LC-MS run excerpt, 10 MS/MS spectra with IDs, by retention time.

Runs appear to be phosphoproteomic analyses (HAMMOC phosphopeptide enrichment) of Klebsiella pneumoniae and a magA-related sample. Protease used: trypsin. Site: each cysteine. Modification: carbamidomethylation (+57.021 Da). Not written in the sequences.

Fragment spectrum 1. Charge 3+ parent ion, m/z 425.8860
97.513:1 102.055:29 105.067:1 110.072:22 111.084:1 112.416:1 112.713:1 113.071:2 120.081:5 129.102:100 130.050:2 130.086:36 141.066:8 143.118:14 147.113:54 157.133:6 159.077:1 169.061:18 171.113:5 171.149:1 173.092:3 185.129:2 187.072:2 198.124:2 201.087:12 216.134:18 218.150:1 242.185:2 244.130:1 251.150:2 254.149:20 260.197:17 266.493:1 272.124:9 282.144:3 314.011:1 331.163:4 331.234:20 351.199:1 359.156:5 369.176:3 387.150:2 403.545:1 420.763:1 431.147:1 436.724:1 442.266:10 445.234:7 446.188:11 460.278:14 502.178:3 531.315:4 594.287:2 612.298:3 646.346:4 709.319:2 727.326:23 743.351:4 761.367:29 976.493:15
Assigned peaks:
- 147.113: y1
- 260.197: y2
- 331.234: y3
- 460.278: y4
- 531.315: y5
- 646.346: y6
- 761.367: y7
- 445.234: y8++
- 976.493: y9
- 187.072: b2
- 129.102: y1-H2O
- 130.086: y1-NH3
- 242.185: y2-H2O
- 442.266: y4-H2O
- 743.351: y7-H2O
- 436.724: y8-NH3++
- 169.061: b2-H2O
- 282.144: b3-H2O
- 369.176: b4-H2O
- 612.298: b6-H2O
- 727.326: b7-H2O
- 102.055: a1
- 159.077: a2
- 143.118: internal-GI-CO
- 157.133: internal-AL-CO
- 171.113: internal-GI
- 173.092: internal-AE-CO
- 185.129: internal-AL
- 198.124: internal-SK-H2O
- 201.087: internal-AE
- 216.134: internal-SK
- 244.130: internal-KD
- 272.124: internal-AEA
- 331.163: internal-SKD
- 359.156: internal-KDD
- 387.150: internal-DAEA
- 446.188: internal-SKDD
Sequence: EGISKDDAEALK
Estimated confidence: firm
Next best: n/a
Monoisotopic mass: 1274.6354 Da | Error: +0.6 ppm | Bonds covered: 10 of 11

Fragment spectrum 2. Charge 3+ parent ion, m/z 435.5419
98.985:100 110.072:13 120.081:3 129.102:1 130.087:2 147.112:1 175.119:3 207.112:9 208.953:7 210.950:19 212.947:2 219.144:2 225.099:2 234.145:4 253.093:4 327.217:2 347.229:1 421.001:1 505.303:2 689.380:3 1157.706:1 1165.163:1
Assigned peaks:
- 147.112: y1
- 234.145: y2
- 347.229: y3
- 505.303: y5
- 689.380: y7
- 129.102: y1-H2O
- 130.087: y1-NH3
- 207.112: a2
- 110.072: imm. H
- 120.081: imm. F
Sequence: SFDHEPSSALSK
Estimated confidence: good
Next best: n/a
Monoisotopic mass: 1303.6044 Da | Error: -0.4 ppm | Bonds covered: 5 of 11

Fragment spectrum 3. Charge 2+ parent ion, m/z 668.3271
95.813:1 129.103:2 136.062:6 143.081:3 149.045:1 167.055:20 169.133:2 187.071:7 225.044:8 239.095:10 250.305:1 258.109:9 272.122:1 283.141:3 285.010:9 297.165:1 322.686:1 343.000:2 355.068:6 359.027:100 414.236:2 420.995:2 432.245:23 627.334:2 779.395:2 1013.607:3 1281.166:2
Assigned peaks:
- 432.245: y4
- 779.395: y7
- 187.071: b2
- 258.109: b3
- 129.103: y1-H2O
- 414.236: y4-H2O
Sequence: ADAAEVSM(ox)IPSTK
Estimated confidence: good
Next best: n/a
Monoisotopic mass: 1334.6388 Da | Error: +0.6 ppm | Bonds covered: 4 of 12

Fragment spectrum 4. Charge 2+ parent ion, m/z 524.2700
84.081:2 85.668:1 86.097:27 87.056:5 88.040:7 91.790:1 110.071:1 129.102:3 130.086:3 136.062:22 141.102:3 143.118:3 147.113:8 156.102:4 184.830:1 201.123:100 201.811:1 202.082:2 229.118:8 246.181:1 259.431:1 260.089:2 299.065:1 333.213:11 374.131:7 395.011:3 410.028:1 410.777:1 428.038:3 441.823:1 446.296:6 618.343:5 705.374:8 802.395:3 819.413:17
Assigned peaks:
- 147.113: y1
- 246.181: y2
- 333.213: y3
- 446.296: y4
- 618.343: y6
- 705.374: y7
- 819.413: y8
- 229.118: b2
- 129.102: y1-H2O
- 130.086: y1-NH3
- 802.395: y8-NH3
- 88.040: a1
- 201.123: a2
- 202.082: internal-NS
- 260.089: internal-SGD
- 374.131: internal-NSGD
- 84.081: imm. K-NH3
- 86.097: imm. L/I
- 87.056: imm. N
Sequence: DINSGDISVK
Estimated confidence: firm
Next best: n/a
Monoisotopic mass: 1046.5244 Da | Error: +1.0 ppm | Bonds covered: 7 of 9

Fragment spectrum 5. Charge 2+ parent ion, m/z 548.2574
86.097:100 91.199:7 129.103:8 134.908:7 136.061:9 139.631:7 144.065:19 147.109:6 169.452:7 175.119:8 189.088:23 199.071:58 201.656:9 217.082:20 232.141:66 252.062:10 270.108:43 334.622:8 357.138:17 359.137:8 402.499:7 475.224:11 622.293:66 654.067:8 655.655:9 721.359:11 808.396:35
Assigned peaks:
- 175.119: y1
- 232.141: y2
- 475.224: y4
- 622.293: y5
- 721.359: y6
- 808.396: y7
- 217.082: b2
- 199.071: b2-H2O
- 270.108: b3-H2O
- 357.138: b4-H2O
- 189.088: a2
Sequence: DTASVFQDGR
Estimated confidence: firm
Next best: n/a
Monoisotopic mass: 1094.4993 Da | Error: +0.9 ppm | Bonds covered: 7 of 9

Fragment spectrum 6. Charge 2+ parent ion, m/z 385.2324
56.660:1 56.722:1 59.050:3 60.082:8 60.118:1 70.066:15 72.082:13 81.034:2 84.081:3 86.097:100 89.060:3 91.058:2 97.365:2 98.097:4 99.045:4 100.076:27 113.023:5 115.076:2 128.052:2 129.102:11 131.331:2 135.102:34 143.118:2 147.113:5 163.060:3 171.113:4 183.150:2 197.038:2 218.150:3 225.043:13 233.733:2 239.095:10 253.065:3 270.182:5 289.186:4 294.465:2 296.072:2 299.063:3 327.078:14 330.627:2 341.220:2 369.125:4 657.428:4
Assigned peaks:
- 147.113: y1
- 218.150: y2
- 171.113: b2
- 270.182: b3
- 341.220: b4
- 129.102: y1-H2O
- 143.118: a2
- 70.066: imm. P
- 72.082: imm. V
- 84.081: imm. K-NH3
- 86.097: imm. L/I
Sequence: GLVAPGGAK
Estimated confidence: firm
Next best: n/a
Monoisotopic mass: 768.4494 Da | Error: +1.1 ppm | Bonds covered: 5 of 8

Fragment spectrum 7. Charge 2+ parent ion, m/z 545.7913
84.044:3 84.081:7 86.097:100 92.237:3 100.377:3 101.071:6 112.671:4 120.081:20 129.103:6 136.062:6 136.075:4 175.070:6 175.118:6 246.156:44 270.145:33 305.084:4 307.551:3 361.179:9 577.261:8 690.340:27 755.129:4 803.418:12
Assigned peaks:
- 175.118: y1
- 246.156: y2
- 361.179: y3
- 577.261: y5
- 690.340: y6
- 803.418: y7
- 175.070: b2
- 270.145: b3-H2O
- 86.097: imm. L/I
Sequence: SSLLLTDDAR
Estimated confidence: firm
Next best: n/a
Monoisotopic mass: 1089.5666 Da | Error: +1.3 ppm | Bonds covered: 7 of 9

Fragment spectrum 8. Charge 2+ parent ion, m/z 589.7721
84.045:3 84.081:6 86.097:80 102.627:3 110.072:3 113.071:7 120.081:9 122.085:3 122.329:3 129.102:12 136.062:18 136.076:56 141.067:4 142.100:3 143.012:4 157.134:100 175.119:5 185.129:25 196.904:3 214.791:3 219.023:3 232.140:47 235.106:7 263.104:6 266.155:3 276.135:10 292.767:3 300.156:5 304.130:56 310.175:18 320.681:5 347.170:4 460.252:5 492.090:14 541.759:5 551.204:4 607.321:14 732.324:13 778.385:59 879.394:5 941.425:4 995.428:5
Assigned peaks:
- 310.175: y2
- 732.324: y6
- 879.394: y7
- 185.129: b2
- 300.156: b3
- 129.102: y1-H2O
- 157.134: a2
- 235.106: internal-FS
- 263.104: internal-DF
- 84.081: imm. K-NH3
- 86.097: imm. L/I
- 120.081: imm. F
- 136.076: imm. Y
Sequence: AIDFSDGYYK
Estimated confidence: good
Next best: n/a
Monoisotopic mass: 1177.5292 Da | Error: +0.4 ppm | Bonds covered: 4 of 9

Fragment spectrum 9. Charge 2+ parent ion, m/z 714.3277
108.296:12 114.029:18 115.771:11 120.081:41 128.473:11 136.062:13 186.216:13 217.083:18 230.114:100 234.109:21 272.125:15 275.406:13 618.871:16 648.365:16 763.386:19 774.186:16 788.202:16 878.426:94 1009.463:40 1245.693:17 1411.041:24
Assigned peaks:
- 648.365: y6
- 763.386: y7
- 878.426: y8
- 1009.463: y9
- 272.125: b3
- 120.081: imm. F
Sequence: VGDFMDDSTITAR
Estimated confidence: good
Next best: n/a
Monoisotopic mass: 1426.6398 Da | Error: +0.7 ppm | Bonds covered: 5 of 12

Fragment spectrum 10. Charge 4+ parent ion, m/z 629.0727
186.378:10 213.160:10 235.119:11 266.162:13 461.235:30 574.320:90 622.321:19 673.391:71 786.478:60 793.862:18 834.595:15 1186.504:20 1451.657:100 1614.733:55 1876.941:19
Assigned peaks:
- 461.235: y4
- 574.320: y5
- 673.391: y6
- 786.478: y7
- 266.162: b2
- 1451.657: b13
- 1614.733: b14
- 213.160: internal-IV
- 235.119: internal-PH
Sequence: HKAEYTPHVDTGDYIIVLNAEK
Estimated confidence: good
Next best: n/a
Monoisotopic mass: 2512.2598 Da | Error: +0.8 ppm | Bonds covered: 7 of 21